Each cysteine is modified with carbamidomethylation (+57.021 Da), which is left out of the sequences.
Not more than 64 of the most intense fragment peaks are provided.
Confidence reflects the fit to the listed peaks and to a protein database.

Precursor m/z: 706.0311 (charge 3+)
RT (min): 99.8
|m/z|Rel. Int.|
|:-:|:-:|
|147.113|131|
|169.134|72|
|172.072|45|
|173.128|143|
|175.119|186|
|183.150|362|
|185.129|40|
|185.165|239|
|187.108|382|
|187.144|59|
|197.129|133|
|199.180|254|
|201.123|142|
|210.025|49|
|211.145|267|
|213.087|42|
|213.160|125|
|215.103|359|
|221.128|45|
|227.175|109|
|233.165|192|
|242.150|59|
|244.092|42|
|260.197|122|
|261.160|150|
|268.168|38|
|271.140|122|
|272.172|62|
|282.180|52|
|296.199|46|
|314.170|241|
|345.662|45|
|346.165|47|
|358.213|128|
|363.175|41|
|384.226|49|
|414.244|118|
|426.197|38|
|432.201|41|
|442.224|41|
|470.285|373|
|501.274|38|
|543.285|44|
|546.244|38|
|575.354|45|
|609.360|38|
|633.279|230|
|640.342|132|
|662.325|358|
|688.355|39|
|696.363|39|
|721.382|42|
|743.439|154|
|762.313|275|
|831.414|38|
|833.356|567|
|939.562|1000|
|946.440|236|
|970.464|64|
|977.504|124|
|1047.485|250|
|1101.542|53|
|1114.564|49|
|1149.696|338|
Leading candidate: DVVLSIVNDLTIAESNCPR isolated at M+1, fairly high
Formula: C89H151N25O32S; Matched intensity: 31%; Bond coverage: 11 of 18; Source protein: Collagen alpha-3(VI) chain (COL6A3, P12111); Residues: 2423-2441; Organism: Homo sapiens; Residues whose order the peaks leave open: D1-V2, L4-L10
Peak assignments:
y1+	175.12
a2+	187.11
b2+	215.10
y2+	272.17
b3+	314.17
y3+	432.20
y4+	546.24
b6-H2O+	609.36
y5+	633.28
y6+	762.31
y7+	833.36
y8+	946.44
y9+	1047.49

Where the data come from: Sample origin: Homo sapiens. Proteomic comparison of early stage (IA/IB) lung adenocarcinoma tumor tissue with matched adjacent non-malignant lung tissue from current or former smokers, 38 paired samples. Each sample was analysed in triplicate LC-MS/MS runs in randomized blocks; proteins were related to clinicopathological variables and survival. Recorded for this sample: material: lung tissue; clinical group: adjacent non-malignant lung tissue; method: nanoLC-MS/MS, Q Exactive Plus, data-dependent, label-free. enzyme=trypsin. Fragmentation technique: HCD.